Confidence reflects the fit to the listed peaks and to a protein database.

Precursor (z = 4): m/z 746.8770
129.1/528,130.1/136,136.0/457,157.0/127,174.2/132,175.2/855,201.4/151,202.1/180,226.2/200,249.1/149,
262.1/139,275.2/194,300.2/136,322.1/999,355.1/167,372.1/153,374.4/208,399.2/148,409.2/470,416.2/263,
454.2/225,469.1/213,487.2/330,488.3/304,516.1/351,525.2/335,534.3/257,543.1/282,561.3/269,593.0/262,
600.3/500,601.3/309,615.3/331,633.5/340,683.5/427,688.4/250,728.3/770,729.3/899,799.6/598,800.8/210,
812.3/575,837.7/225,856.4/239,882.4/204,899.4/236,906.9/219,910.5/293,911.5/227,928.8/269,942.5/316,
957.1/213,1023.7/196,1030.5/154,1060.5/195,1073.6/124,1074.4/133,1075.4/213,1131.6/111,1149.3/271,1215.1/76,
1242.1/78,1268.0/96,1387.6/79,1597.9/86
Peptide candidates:
1. NSSYVHGGLDATGKPQEAVYGQAEIHKK: 99%
Theoretical neutral mass: 2983.4788 Da; Error: +0.0 ppm; Explained intensity: 36%; Bond coverage: 11 of 27; Order not shown by the fragments: N1-S2, S3-V5, G7-D10, T12-K14, P15-A18, G21-E24, I25-H26
Fragment ions:
129.1/528 = y1-H2O+,130.1/136 = ?,136.0/457 = Imm-Y,157.0/127 = ?,174.2/132 = a2+,175.2/855 = ?,201.4/151 = ?,202.1/180 = b2+,226.2/200 = ?,249.1/149 = ?,
262.1/139 = ?,275.2/194 = y2+,300.2/136 = ?,322.1/999 = ?,355.1/167 = ?,372.1/153 = ?,374.4/208 = ?,399.2/148 = ?,409.2/470 = ?,416.2/263 = ?,
454.2/225 = ?,469.1/213 = ?,487.2/330 = ?,488.3/304 = ?,516.1/351 = b10++,525.2/335 = y4+,534.3/257 = b5-NH3+,543.1/282 = ?,561.3/269 = ?,593.0/262 = ?,
600.3/500 = ?,601.3/309 = ?,615.3/331 = ?,633.5/340 = ?,683.5/427 = ?,688.4/250 = b6+,728.3/770 = b7-NH3+ or y20+++,729.3/899 = ?,799.6/598 = y14++,800.8/210 = ?,
812.3/575 = y23+++,837.7/225 = ?,856.4/239 = ?,882.4/204 = ?,899.4/236 = ?,906.9/219 = b18++,910.5/293 = y8+,911.5/227 = ?,928.8/269 = y26+++,942.5/316 = y17++,
957.1/213 = ?,1023.7/196 = ?,1030.5/154 = b10+,1060.5/195 = ?,1073.6/124 = y9+,1074.4/133 = ?,1075.4/213 = ?,1131.6/111 = ?,1149.3/271 = y22++,1215.1/76 = ?,
1242.1/78 = ?,1268.0/96 = ?,1387.6/79 = b14+,1597.9/86 = y14+

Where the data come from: Species sampled: Xenopus laevis. Sample details: material: egg extract; extract: biotinylated H3.3 N-terminal tail peptide pull-down, streptavidin beads. Digested with trypsin. MS instrument: Orbitrap Fusion | fragmentation: HCD. Expect fragment mass errors of up to 0.5 m/z.